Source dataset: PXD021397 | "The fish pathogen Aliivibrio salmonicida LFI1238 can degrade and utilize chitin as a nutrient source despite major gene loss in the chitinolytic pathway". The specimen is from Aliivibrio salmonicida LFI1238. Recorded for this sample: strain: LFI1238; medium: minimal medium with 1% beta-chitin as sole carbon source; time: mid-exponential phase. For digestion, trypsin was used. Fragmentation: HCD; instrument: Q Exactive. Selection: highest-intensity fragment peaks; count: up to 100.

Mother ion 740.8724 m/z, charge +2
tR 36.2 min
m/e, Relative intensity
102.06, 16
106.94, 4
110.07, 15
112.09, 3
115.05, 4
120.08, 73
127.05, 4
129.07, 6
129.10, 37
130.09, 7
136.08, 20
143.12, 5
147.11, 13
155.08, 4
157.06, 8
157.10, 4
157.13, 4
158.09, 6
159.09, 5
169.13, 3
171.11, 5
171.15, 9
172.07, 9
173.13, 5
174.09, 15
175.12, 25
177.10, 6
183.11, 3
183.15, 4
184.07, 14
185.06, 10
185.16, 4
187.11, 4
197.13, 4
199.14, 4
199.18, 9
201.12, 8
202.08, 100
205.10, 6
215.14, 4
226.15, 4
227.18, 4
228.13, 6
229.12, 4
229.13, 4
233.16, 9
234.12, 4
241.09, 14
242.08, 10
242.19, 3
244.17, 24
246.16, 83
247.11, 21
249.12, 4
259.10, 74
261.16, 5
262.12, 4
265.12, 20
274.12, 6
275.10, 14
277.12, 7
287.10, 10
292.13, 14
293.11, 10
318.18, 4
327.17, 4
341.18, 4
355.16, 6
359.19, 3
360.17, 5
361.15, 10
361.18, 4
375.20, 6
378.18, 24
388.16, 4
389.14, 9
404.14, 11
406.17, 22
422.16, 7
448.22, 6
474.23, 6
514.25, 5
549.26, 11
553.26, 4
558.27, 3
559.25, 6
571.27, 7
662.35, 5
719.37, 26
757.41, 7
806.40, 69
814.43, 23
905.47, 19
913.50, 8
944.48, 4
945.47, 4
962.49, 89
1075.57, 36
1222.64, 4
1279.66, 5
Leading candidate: NSGFLGVSGLTSDAR, probability 99%
Chemical formula: C62H101N19O23; Theoretical neutral mass: 1479.7318 Da; Matched intensity: 68%; Backbone bonds with an ion: 13 of 14; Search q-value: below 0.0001; Protein match: Acetate kinase (ackA, B6ESI8); Species: Aliivibrio salmonicida; Observed mass: 1479.730 Da
Interpreted peaks: 202.08 b2, 962.49 y10, 246.16 y2, 259.10 b3, 120.08 imm F, 806.40 y8, 129.10 int. GV-28, 1075.57 y11, 719.37 y7, 175.12 y1, 378.18 a4, 406.17 b4, 905.47 y9, 174.09 a2, 292.13 int. SGF, 184.07 b2-18, 241.09 b3-18, 549.26 y5, 242.08 b3-17, 185.06 b2-17, 389.14 b4-17, 233.16 int. FL-28, 375.20 int. GFLG, 559.25 b6-17, 205.10 int. GF, 158.09 y1-17, 274.12 int. SGF-18, 177.10 int. GF-28, 448.22 y4, 662.35 y6, 1279.66 y13, 261.16 int. FL, 143.12 int. LG-28, 171.11 int. LG, 187.11 int. VS, 388.16 b4-18, 157.10 int. GV, 1222.64 y12, 318.18 int. GFL, 944.48 y10-18, 197.13 int. LT-18, 215.14 int. LT, 945.47 y10-17, 229.13 y2-17, 361.18 y3, 558.27 b6-18, 112.09 imm R-17
Looks chimeric with: EYEFVGPSLTDPK (2+, m/z 741.36): 147.11 y1, 244.17 y2, 293.11 b2, 359.19 y3, 422.16 b3, 757.41 y7, 814.43 y8, 913.50 y9